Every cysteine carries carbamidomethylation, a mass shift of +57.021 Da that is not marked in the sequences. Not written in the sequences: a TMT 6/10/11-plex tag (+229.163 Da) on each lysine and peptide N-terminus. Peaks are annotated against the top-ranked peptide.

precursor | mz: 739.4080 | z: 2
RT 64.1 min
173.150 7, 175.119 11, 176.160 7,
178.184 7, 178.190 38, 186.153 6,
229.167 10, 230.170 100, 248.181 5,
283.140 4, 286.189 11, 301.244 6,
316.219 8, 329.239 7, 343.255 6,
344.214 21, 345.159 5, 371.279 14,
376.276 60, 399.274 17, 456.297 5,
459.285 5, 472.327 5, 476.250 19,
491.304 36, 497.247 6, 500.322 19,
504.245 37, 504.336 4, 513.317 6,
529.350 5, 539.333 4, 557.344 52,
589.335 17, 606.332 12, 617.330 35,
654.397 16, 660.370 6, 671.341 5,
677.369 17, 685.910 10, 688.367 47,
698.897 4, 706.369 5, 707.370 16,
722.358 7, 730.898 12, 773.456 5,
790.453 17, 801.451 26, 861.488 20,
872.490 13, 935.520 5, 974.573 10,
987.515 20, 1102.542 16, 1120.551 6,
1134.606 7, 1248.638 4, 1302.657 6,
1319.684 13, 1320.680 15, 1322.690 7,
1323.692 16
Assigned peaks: 230.170 = intact tag, 376.276 = y1, 688.367 = b4, 504.245 = b2, 491.304 = y2, 617.330 = b3, 801.451 = b5, 344.214 = b1, 987.515 = b7, 861.488 = y6, 476.250 = a2, 677.369 = y4, 589.335 = a3, 790.453 = y5, 1102.542 = b8, 872.490 = b6, 606.332 = y3, 730.898 = precursor-NH3++, 974.573 = y7, 316.219 = a1, 1134.606 = y8, 660.370 = a4, 345.159 = int(CLA), 671.341 = b4-NH3, 773.456 = a5
Potential peptides:
  NCLALADDK 99%
Calculated mass: 1476.8012 Da; Bond coverage: 8 of 8; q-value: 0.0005; Species: Homo sapiens; Residues the ladder does not order: none

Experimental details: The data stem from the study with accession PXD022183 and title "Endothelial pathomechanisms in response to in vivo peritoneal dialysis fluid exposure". The material is from Homo sapiens. The study examines how exposure to conventional glucose-based peritoneal dialysis fluid changes the proteome of peritoneal vascular endothelium. Omental arterioles were micro-dissected from biopsies of children on peritoneal dialysis and of age-matched controls with normal renal function, then compared by TMT multiplexed proteomics; a parallel in vitro endothelial cell model tested dialysis fluid with and without alanyl-glutamine. The sample was digested using trypsin. Acquisition: HCD on Q Exactive.